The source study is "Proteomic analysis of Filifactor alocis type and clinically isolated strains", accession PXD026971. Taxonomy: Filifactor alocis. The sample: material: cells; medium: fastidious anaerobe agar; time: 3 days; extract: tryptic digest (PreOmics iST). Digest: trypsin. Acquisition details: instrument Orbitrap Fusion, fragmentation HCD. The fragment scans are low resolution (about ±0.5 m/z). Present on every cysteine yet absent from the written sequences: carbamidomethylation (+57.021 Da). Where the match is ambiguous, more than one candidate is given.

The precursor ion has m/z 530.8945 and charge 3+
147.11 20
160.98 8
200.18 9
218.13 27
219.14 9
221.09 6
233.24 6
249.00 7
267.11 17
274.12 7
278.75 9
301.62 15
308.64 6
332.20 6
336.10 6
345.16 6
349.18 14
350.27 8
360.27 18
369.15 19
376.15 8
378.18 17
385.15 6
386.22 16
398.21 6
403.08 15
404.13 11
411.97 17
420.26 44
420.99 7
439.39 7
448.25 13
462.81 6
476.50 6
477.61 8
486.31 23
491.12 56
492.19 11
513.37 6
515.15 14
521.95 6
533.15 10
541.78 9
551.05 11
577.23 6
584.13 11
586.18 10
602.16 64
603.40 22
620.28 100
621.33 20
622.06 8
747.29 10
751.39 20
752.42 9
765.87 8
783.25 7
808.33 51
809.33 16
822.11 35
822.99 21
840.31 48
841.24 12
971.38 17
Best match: EHHESYGMEAAMAK
How sure: 0.99
PTMs: none; Molecular formula: C66H99N19O23S2; Calculated mass: 1589.6603 Da; Error: +0.9 ppm; Share of listed intensity explained: 61%; Bond coverage: 9 of 13; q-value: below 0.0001; Species: Filifactor alocis; Measured neutral mass: 1589.662 Da
Ions assigned: 147.11 [y1] | 218.13 [y2] | 249.00 [b2-H2O] | 267.11 [b2] | 332.20 [y3-NH3] | 349.18 [y3] | 386.22 [b3-H2O] | 420.26 [y4] | 486.31 [b8++ or y9++] | 491.12 [y5] | 492.19 [y5 isotope] | 515.15 [b4-H2O] | 533.15 [b4] | 541.78 [b9-H2O++] | 577.23 [b10-H2O++] | 586.18 [b10++] | 602.16 [b5-H2O] | 620.28 [y6 or b5] | 622.06 [b11++] | 751.39 [y7] | 752.42 [y7 isotope] | 783.25 [b6] | 808.33 [y8] | 809.33 [y8 isotope] | 840.31 [b7] | 841.24 [b7 isotope] | 971.38 [y9 or b8]